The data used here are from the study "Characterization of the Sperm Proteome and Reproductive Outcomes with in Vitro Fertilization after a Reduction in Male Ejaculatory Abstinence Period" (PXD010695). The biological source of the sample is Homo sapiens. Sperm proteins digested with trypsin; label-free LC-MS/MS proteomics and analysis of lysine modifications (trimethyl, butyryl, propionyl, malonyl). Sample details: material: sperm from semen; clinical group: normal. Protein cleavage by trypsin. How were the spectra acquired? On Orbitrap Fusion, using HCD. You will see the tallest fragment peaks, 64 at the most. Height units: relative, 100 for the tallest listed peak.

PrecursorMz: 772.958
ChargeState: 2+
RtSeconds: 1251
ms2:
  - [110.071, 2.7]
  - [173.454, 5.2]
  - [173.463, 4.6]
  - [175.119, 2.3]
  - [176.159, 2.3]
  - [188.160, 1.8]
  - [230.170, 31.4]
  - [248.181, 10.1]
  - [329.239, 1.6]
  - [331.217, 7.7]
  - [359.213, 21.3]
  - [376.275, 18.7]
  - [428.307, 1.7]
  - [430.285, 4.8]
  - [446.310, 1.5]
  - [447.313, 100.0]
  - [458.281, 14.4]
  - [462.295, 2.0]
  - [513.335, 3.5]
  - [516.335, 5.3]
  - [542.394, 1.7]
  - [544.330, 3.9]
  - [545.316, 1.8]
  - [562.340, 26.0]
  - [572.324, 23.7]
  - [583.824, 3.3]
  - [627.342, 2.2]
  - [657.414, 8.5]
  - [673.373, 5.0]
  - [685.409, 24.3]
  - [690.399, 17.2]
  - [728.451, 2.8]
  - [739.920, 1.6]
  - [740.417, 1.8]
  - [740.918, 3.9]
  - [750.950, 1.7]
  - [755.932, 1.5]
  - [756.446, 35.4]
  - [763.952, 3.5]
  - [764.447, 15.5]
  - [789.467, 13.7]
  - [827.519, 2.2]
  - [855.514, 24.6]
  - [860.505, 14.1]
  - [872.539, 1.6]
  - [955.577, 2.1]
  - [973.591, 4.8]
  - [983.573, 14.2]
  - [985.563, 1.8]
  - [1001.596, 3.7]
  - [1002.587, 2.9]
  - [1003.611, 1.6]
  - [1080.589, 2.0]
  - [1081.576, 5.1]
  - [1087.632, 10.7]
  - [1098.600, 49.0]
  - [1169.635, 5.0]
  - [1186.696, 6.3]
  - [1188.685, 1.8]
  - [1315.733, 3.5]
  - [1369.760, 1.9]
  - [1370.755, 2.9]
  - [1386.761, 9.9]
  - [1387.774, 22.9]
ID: (tmt)-EVNLAVQN(deam)AK(tmt) - 0.99
Modifications: a TMT 6/10/11-plex tag on the N-terminus, deamidation on N8 and a TMT 6/10/11-plex tag on K10; Molecular formula: C62[13C]8H119N15[15N]2O21; Calculated monoisotopic mass: 1543.8976 Da; Explained intensity: 82%; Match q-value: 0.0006; Observed mass: 1543.901 Da
Assigned peaks:
  230.170 tag ion
  331.217 a1
  359.213 b1
  376.275 y1
  430.285 a2
  447.313 y2
  458.281 b2
  544.330 y3-H2O
  545.316 y3-NH3
  562.340 y3
  572.324 b3
  657.414 a4
  673.373 y4-NH3
  685.409 b4
  690.399 y4
  728.451 a5
  756.446 b5
  763.952 prec-H2O++
  764.447 prec-NH3++
  789.467 y5
  827.519 a6
  855.514 b6
  860.505 y6
  955.577 a7
  973.591 y7
  983.573 b7
  1080.589 b8-H2O
  1081.576 b8-NH3
  1087.632 y8
  1098.600 b8
  1169.635 b9
  1186.696 y9